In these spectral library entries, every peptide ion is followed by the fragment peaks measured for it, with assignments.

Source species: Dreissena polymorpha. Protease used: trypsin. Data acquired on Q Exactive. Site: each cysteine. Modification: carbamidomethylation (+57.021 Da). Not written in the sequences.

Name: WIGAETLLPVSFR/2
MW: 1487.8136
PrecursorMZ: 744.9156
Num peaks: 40
104.053 9
110.072 7
120.081 20 imm. F
129.102 16
130.065 12
133.043 8
136.076 10
147.113 6
159.092 30 imm. W
175.119 25 y1
187.087 14
200.143 17
227.154 10
255.149 34
272.176 80 a2
289.097 7
300.170 11 b2
303.179 7
357.193 8 b3
377.212 8
454.339 6
588.307 7 y5-NH3
605.342 44 y5
635.304 7
718.428 22 y6
763.360 11
765.525 10
831.514 16 y7
864.592 6
923.390 19
932.559 26 y8
956.588 7
993.637 14
994.426 26
1061.598 22 y9
1107.515 7
1124.671 6
1132.644 9 y10
1189.656 100 y11
1302.747 8 y12
Match confidence: very strong

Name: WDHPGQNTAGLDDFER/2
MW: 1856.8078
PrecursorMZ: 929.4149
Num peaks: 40
129.102 9
156.077 21
175.119 22 y1
235.119 17 internal HP
247.144 13
253.093 7 internal DH
258.107 7
260.105 10
281.088 8
283.139 6 internal PGQ
294.181 7
389.149 7
405.212 6
412.160 6
421.162 23 b3-H2O
423.224 6
439.171 49 b3
451.229 32 y3
535.258 6
551.270 6
566.259 28 y4
636.291 9
681.281 7 y5
682.312 6
683.328 14
686.349 9
701.816 6 y13-NH3²⁺
710.332 18 y13²⁺
720.366 6
769.853 18 y14-H2O²⁺
778.858 11 y14²⁺
851.392 16 y7
920.407 8 precursor-H2O²⁺
920.907 15 precursor-NH3²⁺
922.427 14 y8
1023.479 12 y9
1137.515 15 y10
1322.594 30 y12
1402.653 10
1419.648 100 y13
Match confidence: very strong